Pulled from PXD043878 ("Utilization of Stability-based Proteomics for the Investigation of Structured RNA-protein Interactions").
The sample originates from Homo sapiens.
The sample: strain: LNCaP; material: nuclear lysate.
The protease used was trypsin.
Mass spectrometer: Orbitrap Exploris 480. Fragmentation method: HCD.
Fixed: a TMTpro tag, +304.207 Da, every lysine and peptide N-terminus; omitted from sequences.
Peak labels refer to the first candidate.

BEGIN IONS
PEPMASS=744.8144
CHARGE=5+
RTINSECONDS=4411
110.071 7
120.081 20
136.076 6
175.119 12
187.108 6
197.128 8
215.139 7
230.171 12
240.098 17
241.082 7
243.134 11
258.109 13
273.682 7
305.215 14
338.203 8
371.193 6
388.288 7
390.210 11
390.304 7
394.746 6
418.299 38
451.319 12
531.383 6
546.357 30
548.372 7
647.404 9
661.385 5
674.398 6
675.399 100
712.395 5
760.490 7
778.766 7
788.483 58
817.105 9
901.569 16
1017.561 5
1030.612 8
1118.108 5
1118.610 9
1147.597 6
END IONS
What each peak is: 136.076 = imm Y, 175.119 = y1, 215.139 = internal EI-CO, 240.098 = internal QE-H2O, 243.134 = internal EI, 258.109 = internal QE, 305.215 = tag ion, 371.193 = internal QEI, 390.304 = a1, 418.299 = b1, 546.357 = b2, 647.404 = a3, 675.399 = b3, 760.490 = a4, 778.766 = y14+++, 788.483 = b4, 817.105 = y15+++, 901.569 = b5, 1030.612 = b6, 1118.108 = y13++, 1118.610 = y13++ isotope
Top hit: IQEIIEQLDVTTSEYEKEKLNER [very likely]
PTMs: only the fixed ones
Formula: C145[13C]21H274N34[15N]6O54
Calculated monoisotopic mass: 3719.0451 Da
Share of listed intensity explained: 72%
Stretches of unproven order: Q7-L8, T11-E22